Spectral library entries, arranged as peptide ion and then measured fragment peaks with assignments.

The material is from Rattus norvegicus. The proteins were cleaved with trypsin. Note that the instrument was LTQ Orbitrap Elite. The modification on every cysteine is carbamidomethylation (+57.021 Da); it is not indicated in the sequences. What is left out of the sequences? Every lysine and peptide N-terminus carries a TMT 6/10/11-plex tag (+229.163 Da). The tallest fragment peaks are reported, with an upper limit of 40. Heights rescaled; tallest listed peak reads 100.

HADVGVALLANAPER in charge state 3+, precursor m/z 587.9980
110.071 36 immonium H
136.075 10
157.134 10
158.092 9 y1-NH3
175.119 36 y1
230.170 100 intact tag
248.181 22
273.212 11
277.151 9 b3(2+)
329.240 14
343.255 9
345.197 24
355.195 62 b5(2+)
359.214 9
376.276 50
384.188 17 y3-NH3
390.731 19
401.215 15 y3
404.730 25 b6(2+)
429.087 14
440.248 17 b7(2+)
472.249 11 y4
473.329 15
553.294 23 b3
574.331 14
586.295 19 y5
657.331 39 y6
709.383 60 b5
770.417 38 y7
808.451 15 b6
845.540 9
879.489 28 b7
883.497 13 y8
954.537 15 y9
1015.641 12
1016.635 12
1017.639 15
1018.649 19
1019.646 21
1020.664 10
ID confidence: 99%

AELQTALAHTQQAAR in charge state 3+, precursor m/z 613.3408
101.071 9 immonium Q
110.071 53 immonium H
175.119 22 y1
230.170 64 intact tag
336.199 8
355.070 10
357.067 12
376.275 36
377.719 23
386.724 10
397.206 12 y7-H2O(2+)
406.212 16 y7(2+)
413.237 15
429.302 9
430.250 30 b2
444.580 12
474.300 53
484.167 10
489.359 17
513.334 8
543.334 37 b3
573.309 21 y5
579.863 11
580.364 100
581.836 15
671.395 31 b4
674.358 46 y6
754.429 12 b5-H2O
772.442 21 b5
811.418 33 y7
843.478 34 b6
848.478 8
882.455 35 y8
956.564 12 b7
995.552 11
1027.599 16 b8
1065.615 14
1066.616 25
1068.628 24
1167.624 9 y11
ID confidence: 99%

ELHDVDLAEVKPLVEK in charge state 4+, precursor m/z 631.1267
110.071 22 immonium H
187.108 4
230.170 37 intact tag
248.181 6
291.184 21
305.182 29 b3(2+)
326.703 13
359.213 12 b1
362.695 82 b4(2+)
376.276 15 y1
386.260 6
398.232 12
412.229 10 b5(2+)
444.302 5 a2
457.333 4 internal VK
469.243 5
469.743 100 b6(2+)
471.913 5
472.297 28 b2
505.319 14 y2
512.287 4
526.285 8 b7(2+)
586.398 13 y6(2+)
604.387 10 y3
609.356 7 b3
626.323 4 b9(2+)
635.929 14 y7(2+)
657.414 9 internal AEVK
700.450 17 y8(2+)
707.367 5
717.474 5 y4
724.383 13 b4
735.969 24 y9(2+)
772.942 4
792.510 9 y10(2+)
814.524 40 y5
850.024 11 y11(2+)
885.528 4
900.059 5
938.478 9 b6
ID confidence: 99%

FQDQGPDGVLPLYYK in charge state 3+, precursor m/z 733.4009
101.071 35 immonium Q
102.066 15
102.123 14
110.071 25
121.124 19
136.076 21 immonium Y
136.868 13
163.223 15
183.148 27
185.165 15
230.170 92 intact tag
376.276 87 y1
420.802 15
429.089 64
475.345 27
490.320 32
539.341 46 y2
547.341 100
620.328 23 b3
646.408 60
700.906 21
702.403 51 y3
748.391 35 b4
759.502 33
805.413 36 b5
815.499 25 y4
912.538 52 y5
1074.525 32 b8
1852.262 21
1987.196 21
ID confidence: 99%

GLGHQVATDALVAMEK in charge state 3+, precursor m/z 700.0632
101.071 18 immonium Q
110.071 28 immonium H
120.081 9
175.119 13
183.149 11
211.144 9
230.170 50 intact tag
283.684 12
288.119 8 internal ATD
297.682 14 b4(2+)
306.195 32
347.714 12
361.711 100 b5(2+)
376.276 55 y1
397.247 14
411.245 47 b6(2+)
446.764 42 b7(2+)
457.298 18 b3
473.329 32
488.284 11
497.288 9 b8(2+)
505.318 28 y2
545.795 14 b9-H2O(2+)
554.801 98 b9(2+)
566.358 9 a4
581.312 9 b10-H2O(2+)
586.339 12
590.320 46 b10(2+)
594.356 47 b4
636.359 36 y3
642.376 17
673.370 9
707.396 63 y4
722.415 14 b5
777.402 9
795.411 9
806.466 40 y5
919.549 9 y6
966.489 19
990.592 9 y7
ID confidence: 99%

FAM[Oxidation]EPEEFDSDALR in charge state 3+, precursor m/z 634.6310
102.055 22 immonium E
110.071 24
120.081 89 immonium F
175.119 18 y1
227.102 21
230.170 80 intact tag
248.181 14
330.682 11
331.219 14
359.240 23 y3
376.276 100
377.239 13 b1
429.092 10
448.276 38 b2
489.360 44
531.311 16 b3-CH4SO
561.299 21 y5
594.281 28
595.313 23 b3
602.299 26
603.402 25
632.370 10
645.313 12
660.357 18 b4-CH4SO
667.798 27
676.326 24 y6
723.462 14
724.353 41 b4
749.368 13
788.875 10
818.401 12
823.396 33 y7
836.399 18
870.971 10
872.456 15
921.457 13
952.455 17
1109.688 14
1111.696 14
1227.566 10
ID confidence: 99%